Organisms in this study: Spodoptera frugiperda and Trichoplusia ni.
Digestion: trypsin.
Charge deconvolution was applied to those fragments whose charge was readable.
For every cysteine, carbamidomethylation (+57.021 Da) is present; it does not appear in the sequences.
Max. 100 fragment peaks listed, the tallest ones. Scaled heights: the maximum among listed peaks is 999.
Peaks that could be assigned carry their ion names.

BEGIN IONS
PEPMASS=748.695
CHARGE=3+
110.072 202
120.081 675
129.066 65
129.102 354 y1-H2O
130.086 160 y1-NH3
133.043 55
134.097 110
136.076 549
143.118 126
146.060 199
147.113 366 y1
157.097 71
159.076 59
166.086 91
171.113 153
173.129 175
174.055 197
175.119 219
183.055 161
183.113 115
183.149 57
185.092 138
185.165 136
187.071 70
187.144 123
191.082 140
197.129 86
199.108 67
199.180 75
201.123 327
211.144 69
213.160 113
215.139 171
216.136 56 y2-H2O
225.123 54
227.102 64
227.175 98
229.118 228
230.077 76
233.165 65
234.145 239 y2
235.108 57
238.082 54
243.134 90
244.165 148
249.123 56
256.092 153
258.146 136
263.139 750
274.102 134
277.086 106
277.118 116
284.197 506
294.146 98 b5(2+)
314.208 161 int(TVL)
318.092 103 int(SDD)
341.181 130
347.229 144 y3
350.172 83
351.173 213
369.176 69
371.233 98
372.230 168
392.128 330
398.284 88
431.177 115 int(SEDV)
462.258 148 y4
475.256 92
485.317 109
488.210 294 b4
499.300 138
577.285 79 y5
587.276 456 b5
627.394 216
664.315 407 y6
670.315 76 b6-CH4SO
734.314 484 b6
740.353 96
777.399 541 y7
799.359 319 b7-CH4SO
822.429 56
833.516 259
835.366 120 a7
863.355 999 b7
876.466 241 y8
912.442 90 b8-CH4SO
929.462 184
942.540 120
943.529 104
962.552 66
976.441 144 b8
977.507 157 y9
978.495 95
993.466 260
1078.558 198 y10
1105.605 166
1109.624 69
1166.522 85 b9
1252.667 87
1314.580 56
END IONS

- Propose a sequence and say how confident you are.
  1. RSEDVM(ox)ELW(kyn)TTVLSDDLSK	probable

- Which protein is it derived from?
  ER membrane protein complex subunit 2 (LOC118269694, A0A9R0D5U7, Spodoptera frugiperda), residues 27 to 45.

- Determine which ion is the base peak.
  The peak at m/z 863.355 comes from b7, that is, the first 7 residues (RSEDVME), charge 1+.